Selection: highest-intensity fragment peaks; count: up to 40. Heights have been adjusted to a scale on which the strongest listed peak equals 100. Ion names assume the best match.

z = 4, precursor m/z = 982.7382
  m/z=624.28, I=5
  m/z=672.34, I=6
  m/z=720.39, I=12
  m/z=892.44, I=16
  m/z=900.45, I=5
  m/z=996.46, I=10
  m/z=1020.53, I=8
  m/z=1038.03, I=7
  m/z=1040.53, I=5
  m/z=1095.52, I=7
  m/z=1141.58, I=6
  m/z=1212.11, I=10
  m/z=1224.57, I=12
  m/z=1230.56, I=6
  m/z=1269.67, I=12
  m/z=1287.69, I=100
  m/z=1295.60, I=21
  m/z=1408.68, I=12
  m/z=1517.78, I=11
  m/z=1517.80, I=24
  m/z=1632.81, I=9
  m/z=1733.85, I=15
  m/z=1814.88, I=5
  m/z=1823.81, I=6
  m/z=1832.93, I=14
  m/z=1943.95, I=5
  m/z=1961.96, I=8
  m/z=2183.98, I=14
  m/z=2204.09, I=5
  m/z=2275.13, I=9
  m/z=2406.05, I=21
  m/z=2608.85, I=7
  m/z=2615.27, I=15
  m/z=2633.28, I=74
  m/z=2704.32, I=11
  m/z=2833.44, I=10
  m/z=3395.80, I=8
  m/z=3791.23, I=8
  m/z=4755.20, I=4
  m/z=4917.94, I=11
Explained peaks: {"y7": 720.39, "y9": 892.44, "y10": 1020.53, "y13": 1287.69, "y15": 1517.78, "y16": 1632.81, "y17": 1733.85, "y18": 1832.93, "y19": 1961.96, "y20²⁺": 1038.03, "y21": 2204.09, "y22": 2275.13, "y25": 2633.28, "y26": 2704.32, "b5": 624.28, "b8": 996.46, "b9": 1095.52, "b10": 1224.57, "b11": 1295.60, "y13-H2O": 1269.67, "y19-H2O": 1943.95, "y25-H2O": 2615.27, "y27-NH3²⁺": 1408.68, "int. PFQVEA": 672.34}
Best candidate: FYQGQPFQVEAPNFAELEVTDTEPGIKGDTASNVTK (confidence 90%)
Modified residues: none
Chemical formula: C175H263N43O60
Precursor mass error: +9.8 ppm
Matched intensity: 73%
Backbone bonds with an ion: 17 of 35
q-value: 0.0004
From protein: Elongation factor P (efp, Q18BA9)
Residues: 115-150
Precursor neutral mass: 3926.924 Da

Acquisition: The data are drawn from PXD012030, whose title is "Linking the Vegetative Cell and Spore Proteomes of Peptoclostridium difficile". Species sampled: Clostridioides difficile 630. Recorded for this sample: strain: 630; method: 15N metabolic labelling; ZIC-HILIC fractionation; nanoLC FT-ICR MS/MS. Digestion enzyme: trypsin.